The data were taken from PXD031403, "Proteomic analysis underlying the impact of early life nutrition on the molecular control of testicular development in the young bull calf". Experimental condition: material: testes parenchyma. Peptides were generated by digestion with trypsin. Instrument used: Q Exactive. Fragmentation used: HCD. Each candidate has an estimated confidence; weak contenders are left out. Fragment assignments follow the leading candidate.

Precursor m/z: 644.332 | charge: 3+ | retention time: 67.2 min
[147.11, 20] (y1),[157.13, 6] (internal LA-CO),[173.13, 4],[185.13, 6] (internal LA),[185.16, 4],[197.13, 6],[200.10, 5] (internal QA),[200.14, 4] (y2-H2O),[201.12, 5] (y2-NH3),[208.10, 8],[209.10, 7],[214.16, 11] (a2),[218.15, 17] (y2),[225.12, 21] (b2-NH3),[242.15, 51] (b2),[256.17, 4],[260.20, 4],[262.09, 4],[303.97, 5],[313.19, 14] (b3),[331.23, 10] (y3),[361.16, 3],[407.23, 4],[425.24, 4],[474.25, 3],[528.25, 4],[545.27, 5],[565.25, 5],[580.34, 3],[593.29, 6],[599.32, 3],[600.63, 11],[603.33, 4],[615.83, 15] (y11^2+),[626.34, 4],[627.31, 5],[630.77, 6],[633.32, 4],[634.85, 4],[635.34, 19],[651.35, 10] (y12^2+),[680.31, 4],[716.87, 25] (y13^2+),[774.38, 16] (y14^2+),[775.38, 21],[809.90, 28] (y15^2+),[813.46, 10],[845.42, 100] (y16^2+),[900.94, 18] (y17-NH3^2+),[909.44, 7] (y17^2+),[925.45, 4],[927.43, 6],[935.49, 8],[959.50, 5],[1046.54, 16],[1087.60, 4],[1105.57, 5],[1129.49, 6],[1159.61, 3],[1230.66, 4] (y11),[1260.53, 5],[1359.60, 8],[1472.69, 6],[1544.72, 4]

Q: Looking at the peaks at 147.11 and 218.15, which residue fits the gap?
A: The two peaks differ by 71.04; this matches alanine (A), residue mass 71.04.

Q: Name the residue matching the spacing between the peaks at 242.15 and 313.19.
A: Taking the difference yields 71.04, in agreement with alanine (A), residue mass 71.04.

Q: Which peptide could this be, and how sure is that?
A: {"LQAADMAPSREAEMVLAK": "confident, 99%"}

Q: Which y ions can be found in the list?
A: y1, y2, y3, y11, y12, y13, y14, y15, y16 and y17.

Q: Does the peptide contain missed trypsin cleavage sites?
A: Missed after R10; count 1.

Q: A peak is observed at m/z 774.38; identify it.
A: At m/z 774.38 the ion is y14^2+, which denotes the last 14 residues (DMAPSREAEMVLAK), charge 2+.

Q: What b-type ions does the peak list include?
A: b2 and b3.